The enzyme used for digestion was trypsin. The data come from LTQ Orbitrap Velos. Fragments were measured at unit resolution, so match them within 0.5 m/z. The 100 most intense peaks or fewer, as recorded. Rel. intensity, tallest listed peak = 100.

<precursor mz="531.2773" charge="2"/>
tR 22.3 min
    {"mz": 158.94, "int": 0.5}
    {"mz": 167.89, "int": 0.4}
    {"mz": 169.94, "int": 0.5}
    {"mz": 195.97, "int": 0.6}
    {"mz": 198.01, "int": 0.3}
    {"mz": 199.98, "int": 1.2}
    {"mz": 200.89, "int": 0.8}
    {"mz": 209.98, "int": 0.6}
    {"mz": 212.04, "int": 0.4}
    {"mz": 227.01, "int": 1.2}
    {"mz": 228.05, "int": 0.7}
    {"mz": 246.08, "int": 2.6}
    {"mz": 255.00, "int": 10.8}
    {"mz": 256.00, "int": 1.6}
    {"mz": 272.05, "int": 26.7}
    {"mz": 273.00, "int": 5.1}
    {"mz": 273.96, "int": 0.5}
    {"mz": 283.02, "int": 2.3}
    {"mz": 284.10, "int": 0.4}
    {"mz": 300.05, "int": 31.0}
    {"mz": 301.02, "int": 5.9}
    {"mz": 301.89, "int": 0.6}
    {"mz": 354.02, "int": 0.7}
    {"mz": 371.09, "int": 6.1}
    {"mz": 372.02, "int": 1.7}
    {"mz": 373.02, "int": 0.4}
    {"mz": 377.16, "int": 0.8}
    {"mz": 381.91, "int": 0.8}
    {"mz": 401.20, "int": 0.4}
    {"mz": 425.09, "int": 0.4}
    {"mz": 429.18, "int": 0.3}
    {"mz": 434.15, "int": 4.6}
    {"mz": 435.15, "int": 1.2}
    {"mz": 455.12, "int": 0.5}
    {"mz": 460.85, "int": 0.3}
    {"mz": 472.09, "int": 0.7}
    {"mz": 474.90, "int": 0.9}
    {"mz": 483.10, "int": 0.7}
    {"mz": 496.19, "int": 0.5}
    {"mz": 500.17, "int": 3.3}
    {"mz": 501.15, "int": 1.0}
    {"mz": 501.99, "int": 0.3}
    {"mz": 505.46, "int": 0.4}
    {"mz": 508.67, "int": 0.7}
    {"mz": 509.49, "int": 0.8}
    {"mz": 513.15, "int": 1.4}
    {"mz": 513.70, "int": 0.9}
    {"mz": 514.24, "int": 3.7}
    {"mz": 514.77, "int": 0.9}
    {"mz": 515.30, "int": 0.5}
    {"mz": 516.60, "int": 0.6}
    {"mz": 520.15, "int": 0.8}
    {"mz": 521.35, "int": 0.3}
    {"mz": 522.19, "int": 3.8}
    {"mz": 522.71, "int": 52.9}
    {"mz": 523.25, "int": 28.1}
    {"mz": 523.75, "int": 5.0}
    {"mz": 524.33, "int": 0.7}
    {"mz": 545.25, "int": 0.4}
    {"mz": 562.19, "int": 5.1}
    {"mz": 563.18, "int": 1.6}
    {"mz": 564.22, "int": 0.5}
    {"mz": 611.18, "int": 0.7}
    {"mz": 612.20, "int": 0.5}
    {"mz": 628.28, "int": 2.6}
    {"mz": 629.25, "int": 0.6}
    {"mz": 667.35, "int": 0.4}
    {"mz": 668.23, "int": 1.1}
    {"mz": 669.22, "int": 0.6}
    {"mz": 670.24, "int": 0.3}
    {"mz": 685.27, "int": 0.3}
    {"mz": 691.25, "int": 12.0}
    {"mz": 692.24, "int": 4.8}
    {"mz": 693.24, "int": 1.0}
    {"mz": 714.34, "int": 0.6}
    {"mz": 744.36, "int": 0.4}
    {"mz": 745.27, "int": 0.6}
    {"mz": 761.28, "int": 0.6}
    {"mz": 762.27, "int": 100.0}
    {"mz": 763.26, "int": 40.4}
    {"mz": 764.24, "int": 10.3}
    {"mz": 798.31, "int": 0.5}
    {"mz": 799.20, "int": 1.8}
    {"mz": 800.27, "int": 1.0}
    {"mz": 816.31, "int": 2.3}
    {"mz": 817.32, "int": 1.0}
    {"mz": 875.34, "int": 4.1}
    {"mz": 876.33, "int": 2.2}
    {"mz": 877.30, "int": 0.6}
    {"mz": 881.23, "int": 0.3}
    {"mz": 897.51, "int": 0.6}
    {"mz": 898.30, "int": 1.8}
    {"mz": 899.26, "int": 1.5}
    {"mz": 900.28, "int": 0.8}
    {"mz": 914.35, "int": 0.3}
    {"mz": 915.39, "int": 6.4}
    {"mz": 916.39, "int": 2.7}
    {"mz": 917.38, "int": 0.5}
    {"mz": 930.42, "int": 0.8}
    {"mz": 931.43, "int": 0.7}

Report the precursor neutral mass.
1060.540 Da, the result of (m/z minus 1.00728) times 2.

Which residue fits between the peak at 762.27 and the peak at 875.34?
Observed difference: 113.07. Matching residue: leucine or isoleucine (L/I). Residue mass: 113.08.

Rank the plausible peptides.
1) WLAEQGMVK (0.99)

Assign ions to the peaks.
762.27 y7; 763.26 y7 13C; 300.05 b2; 523.25 prec-NH3++; 272.05 a2; 691.25 y6; 915.39 b8; 371.09 b3; 562.19 y5; 692.24 y6 13C; 434.15 y4; 875.34 y8; 522.19 prec-H2O++; 500.17 b4; 916.39 b8 13C; 246.08 y2; 628.28 b5; 283.02 b2-NH3; 816.31 b7; 876.33 y8 13C; 372.02 b3 13C; 563.18 y5 13C; 435.15 y4 13C; 501.15 b4 13C; 817.32 b7 13C; 629.25 b5 13C

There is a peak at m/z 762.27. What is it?
Peak at m/z 762.27, assigned y7: the last 7 residues (AEQGMVK), charge 1+.

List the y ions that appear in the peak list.
y2, y4, y5, y6, y7 and y8.

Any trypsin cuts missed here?
There are none.